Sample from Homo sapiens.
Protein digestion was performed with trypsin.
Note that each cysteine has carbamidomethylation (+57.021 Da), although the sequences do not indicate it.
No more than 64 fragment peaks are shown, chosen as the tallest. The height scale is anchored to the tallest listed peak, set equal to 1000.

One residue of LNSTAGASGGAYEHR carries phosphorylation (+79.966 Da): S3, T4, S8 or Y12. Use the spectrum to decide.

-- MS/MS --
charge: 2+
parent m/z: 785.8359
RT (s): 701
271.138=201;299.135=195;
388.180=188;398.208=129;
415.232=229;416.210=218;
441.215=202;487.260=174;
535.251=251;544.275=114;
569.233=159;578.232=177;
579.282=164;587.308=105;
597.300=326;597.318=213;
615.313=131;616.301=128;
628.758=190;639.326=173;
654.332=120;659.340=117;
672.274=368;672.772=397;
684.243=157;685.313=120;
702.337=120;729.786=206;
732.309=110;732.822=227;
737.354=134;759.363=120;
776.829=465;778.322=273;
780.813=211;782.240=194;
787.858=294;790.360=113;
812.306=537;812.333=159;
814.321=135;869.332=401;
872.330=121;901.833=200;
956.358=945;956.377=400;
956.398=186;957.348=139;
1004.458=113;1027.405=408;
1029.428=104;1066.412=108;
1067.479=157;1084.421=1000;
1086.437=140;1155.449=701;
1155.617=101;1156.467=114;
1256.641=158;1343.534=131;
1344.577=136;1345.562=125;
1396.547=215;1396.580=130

Take y4 at 684.243, y6 at 812.306 and y7 at 869.332: this evidence fits Y12 and not S8. Y12 accounts for y8 at 956.358, y10 at 1084.421 and y11 at 1155.449, which T4 cannot do. Looking at y8 at 956.358, y10 at 1084.421 and y11 at 1155.449, the match is with Y12, not with S3. Y12 bears the modification, and the peptide is LNSTAGASGGAY[Phospho]EHR.

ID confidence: 0.99
Labelled peaks:
398.208: b4-H2O
416.210: b4
441.215: y3
487.260: b5
544.275: b6
569.233: y11-H2O(2+)
578.232: y11(2+)
597.300: b7-H2O
615.313: b7
628.758: y12(2+)
672.274: y13(2+)
672.772: y13(2+) iso1
684.243: y4
685.313: b8-NH3
702.337: b8
759.363: b9
776.829: prec-H2O(2+)
812.306: y6
869.332: y7
956.358: y8
1027.405: y9
1066.412: y10-H2O
1084.421: y10
1155.449: y11
1343.534: y13
1396.547: b14